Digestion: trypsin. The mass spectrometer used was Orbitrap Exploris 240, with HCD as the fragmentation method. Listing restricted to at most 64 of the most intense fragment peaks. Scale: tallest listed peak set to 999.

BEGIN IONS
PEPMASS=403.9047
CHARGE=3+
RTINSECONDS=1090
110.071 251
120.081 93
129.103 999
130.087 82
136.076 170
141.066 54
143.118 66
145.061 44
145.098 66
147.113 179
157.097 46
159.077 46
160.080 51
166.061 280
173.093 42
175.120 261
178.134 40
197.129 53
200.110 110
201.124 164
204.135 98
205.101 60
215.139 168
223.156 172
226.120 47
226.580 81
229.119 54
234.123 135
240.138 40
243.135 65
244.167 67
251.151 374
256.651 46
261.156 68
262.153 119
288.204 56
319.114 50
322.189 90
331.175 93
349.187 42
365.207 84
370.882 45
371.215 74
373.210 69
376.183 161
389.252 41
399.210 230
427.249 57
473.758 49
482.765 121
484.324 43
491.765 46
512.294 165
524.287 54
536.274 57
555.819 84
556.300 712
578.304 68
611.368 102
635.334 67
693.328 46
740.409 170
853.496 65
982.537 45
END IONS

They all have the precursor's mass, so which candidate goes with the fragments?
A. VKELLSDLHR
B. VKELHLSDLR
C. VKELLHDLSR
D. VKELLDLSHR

VKELLDLSHR, labeled D.

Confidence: 99%
What each peak is:
m/z 175.120: y(1)
m/z 110.071: Imm-H
m/z 399.210: y(3)
m/z 740.409: y(6)
m/z 512.294: y(4)
m/z 482.765: y(8)-18^2
m/z 200.110: y(3)^2
m/z 555.819: y(9)^2
m/z 853.496: y(7)
m/z 427.249: y(7)^2
m/z 491.765: y(8)^2
m/z 256.651: y(4)^2
m/z 370.882: y(9)^3
m/z 982.537: y(8)